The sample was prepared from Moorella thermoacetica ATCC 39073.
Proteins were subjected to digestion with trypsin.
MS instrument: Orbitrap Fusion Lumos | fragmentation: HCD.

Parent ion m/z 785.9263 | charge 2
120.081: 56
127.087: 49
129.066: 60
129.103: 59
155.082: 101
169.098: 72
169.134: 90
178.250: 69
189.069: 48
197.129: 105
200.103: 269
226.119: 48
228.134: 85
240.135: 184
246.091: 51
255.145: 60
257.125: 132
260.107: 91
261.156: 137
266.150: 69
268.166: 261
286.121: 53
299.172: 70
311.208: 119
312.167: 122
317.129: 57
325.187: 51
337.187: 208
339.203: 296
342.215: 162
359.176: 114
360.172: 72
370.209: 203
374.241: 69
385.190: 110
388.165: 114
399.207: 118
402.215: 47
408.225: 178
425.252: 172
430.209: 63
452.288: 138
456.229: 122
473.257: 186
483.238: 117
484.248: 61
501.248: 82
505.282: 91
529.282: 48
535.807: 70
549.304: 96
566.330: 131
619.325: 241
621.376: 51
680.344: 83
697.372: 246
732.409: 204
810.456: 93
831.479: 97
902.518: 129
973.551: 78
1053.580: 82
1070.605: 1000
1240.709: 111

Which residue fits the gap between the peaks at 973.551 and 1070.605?
The distance between the peaks is 97.054, which fits the residue mass of proline (P), 97.053.

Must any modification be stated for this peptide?
Modifications to report: none.

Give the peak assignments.
* 261.156 = y2 +NK
* 374.241 = y3 +I
* 505.282 = y4 +M
* 619.325 = y5 +N
* 732.409 = y6 +I
* 831.479 = y7 +V
* 902.518 = y8 +A
* 973.551 = y9 +A
* 1070.605 = y10 +P
* 535.807 = y10²⁺
* 1240.709 = y12 +GL
* 129.066 = b2 +GA
* 200.103 = b3 +A
* 388.165 = b5 +MG
* 501.248 = b6 +L
* 129.103 = y1-H2O
* 1053.580 = y10-NH3
* 483.238 = b6-H2O
* 360.172 = a5
* 473.257 = a6
* 240.135 = PAA internal
* 260.107 = AMG internal
* 268.166 = GLP internal
* 339.203 = GLPA internal
* 359.176 = INM internal
* 399.207 = MGLP internal
* 452.288 = PAAVI internal
* 566.330 = PAAVIN internal

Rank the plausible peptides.
GAAMGLPAAVINMINK
Confidence: 99%